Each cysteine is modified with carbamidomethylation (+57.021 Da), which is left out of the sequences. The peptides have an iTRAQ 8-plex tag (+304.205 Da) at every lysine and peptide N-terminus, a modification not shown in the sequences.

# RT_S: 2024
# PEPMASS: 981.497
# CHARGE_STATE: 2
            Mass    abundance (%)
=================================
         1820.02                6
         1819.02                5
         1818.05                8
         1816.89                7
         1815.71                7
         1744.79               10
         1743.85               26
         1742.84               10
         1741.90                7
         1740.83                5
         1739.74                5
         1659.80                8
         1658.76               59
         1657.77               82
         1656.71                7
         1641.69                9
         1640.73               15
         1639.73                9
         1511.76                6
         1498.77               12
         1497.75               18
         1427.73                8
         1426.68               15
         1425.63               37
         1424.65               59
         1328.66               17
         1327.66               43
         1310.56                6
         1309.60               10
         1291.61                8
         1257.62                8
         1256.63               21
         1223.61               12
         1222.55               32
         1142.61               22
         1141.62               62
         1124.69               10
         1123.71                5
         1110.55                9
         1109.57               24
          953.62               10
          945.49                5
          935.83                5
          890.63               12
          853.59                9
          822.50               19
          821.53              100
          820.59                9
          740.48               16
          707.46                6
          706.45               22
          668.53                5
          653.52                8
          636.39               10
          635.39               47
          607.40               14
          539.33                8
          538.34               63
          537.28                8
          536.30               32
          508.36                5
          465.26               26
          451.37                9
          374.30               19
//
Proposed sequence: CAVADCQLSDSK
Reliability: almost certain, 99%
Chemical formula: C66[13C]14H136N22[15N]2O28S2
Calculated mass: 1960.9808 Da
Bond coverage: 10 of 11
Protein: Family with sequence similarity 135, member A (Fam135a, A0A8I5ZQV8)
Precursor neutral mass: 1960.979 Da
Order taken from the database: C6-Q7
Peak annotations:
821.53	b5
538.34	y2
1141.62	y7
1424.65	b10
635.39	b3
1327.66	y9
1425.63	b10 iso1
1222.55	b8
536.30	b2
465.26	b1
1109.57	b7
706.45	b4
1142.61	y7 iso1
1256.63	y8
822.50	b5 iso1
1497.75	y11
1328.66	y9 iso1
740.48	y4
1426.68	y10
607.40	a3
1223.61	b8 iso1
1498.77	y11 iso1
1309.60	b9
853.59	y5
1110.55	b7 iso1
451.37	y1
1427.73	y10 iso1
537.28	b2 iso1
1291.61	b9-H2O
539.33	y2 iso1
1257.62	y8 iso1
653.52	y3
1511.76	b11
707.46	b4 iso1
508.36	a2
1123.71	y7-H2O

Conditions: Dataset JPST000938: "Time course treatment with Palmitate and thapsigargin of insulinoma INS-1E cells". Biological source: Rattus rattus. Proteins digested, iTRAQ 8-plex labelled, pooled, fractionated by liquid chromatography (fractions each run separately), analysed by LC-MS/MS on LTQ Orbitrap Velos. Sample details: material: INS-1E insulinoma cells; strain: INS-1E. Digestion of the proteins employed trypsin. Spectra were acquired by CID fragmentation; the instrument was LTQ Orbitrap Velos. Fragments were measured at unit resolution, so match them within 0.5 m/z.